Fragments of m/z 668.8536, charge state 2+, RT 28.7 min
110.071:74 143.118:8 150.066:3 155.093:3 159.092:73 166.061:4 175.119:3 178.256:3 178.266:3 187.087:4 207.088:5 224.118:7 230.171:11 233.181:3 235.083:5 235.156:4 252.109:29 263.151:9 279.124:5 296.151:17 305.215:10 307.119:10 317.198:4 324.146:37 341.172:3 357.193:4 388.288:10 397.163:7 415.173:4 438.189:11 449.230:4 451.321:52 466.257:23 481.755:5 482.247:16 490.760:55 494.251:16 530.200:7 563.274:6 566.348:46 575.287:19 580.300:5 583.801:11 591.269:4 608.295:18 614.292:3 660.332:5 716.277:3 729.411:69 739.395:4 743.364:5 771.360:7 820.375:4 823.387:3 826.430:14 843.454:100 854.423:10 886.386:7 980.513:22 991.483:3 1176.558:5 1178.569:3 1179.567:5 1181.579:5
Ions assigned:
451.321,y1+
566.348,y2+
729.411,y3+
843.454,y4+
980.513,y5+
490.760,y5++
583.801,y6++
357.193,b3+
494.251,b4+
608.295,b5+
771.360,b6+
886.386,b7+
826.430,y4-NH3+
481.755,y5-H2O++
482.247,y5-NH3++
575.287,y6-NH3++
591.269,b5-NH3+
143.118,a2+
466.257,a4+
580.300,a5+
743.364,a6+
252.109,HN internal
296.151,WH-CO internal
324.146,WH internal
415.173,HNY internal
438.189,WHN internal
530.200,HNYD internal
110.071,H immonium
159.092,W immonium
305.215,intact tag
Best candidate: GIWHNYDK[TMTpro]
Confidence in the match: 0.99
Lower-ranked matches: nothing close
Elemental formula: C56[13C]7H90N14[15N]2O16; Monoisotopic mass: 1335.6896 Da; Precursor error: +2.3 ppm; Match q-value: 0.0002; Protein: Creatine kinase S-type, mitochondrial (Ckmt2, Q6P8J7); Location: 250-257; Species: Mus musculus; Precursor neutral mass: 1335.693 Da; Residues whose order the peaks leave open: G1-I2

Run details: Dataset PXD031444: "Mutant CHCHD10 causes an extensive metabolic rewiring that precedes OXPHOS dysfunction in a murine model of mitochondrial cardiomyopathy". The sample was prepared from Mus musculus. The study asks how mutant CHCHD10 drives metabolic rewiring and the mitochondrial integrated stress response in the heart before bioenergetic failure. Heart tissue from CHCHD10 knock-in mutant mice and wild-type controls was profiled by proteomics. Experimental condition: material: heart. The protease here was trypsin. Measured on Orbitrap Fusion Lumos (HCD).